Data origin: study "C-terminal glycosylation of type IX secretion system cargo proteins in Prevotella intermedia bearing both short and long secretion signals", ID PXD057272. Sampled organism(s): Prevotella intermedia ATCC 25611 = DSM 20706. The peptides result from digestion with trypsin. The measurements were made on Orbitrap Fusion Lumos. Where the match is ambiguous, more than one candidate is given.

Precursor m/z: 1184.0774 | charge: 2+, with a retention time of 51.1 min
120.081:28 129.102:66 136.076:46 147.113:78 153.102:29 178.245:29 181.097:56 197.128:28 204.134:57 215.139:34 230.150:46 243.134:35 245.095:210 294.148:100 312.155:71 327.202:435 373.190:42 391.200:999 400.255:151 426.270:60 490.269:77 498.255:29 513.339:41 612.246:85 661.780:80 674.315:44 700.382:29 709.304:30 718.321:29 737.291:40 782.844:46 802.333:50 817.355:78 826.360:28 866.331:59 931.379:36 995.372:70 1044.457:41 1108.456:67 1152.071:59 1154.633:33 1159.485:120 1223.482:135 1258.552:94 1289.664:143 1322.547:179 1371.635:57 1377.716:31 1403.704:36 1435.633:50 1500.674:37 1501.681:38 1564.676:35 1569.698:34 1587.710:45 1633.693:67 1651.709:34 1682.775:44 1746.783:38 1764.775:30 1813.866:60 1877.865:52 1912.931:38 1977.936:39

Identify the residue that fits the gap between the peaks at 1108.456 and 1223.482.
Peak-to-peak difference 115.026; matches aspartate (D), residue mass 115.027.

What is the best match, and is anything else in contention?
YSTM[Oxidation]THEELDVLESILVPM[Oxidation]K - 99%

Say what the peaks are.
  129.102 y1-H2O
  136.076 imm(Y)
  147.113 y1
  197.128 VP internal
  215.139 EL-CO internal
  230.150 y2-CH4SO
  243.134 EL internal
  245.095 PM[Oxidation] internal
  294.148 y2
  327.202 y3-CH4SO
  373.190 y3-H2O
  391.200 y3
  426.270 y4-CH4SO
  490.269 y4
  612.246 b10²⁺
  661.780 b11²⁺
  718.321 b12²⁺
  737.291 b6
  782.844 b13²⁺
  802.333 b7-CH4SO
  817.355 b14-H2O²⁺
  826.360 b14²⁺
  866.331 b7
  931.379 b8-CH4SO
  995.372 b8
  1044.457 b9-CH4SO
  1108.456 b9
  1152.071 p-CH4SO²⁺
  1159.485 b10-CH4SO
  1223.482 b10
  1258.552 b11-CH4SO
  1322.547 b11
  1371.635 b12-CH4SO
  1435.633 b12
  1500.674 b13-CH4SO
  1501.681 b13-CH4SO iso1
  1564.676 b13
  1587.710 b14-CH4SO
  1633.693 b14-H2O
  1651.709 b14
  1746.783 b15-H2O
  1764.775 b15
  1877.865 b16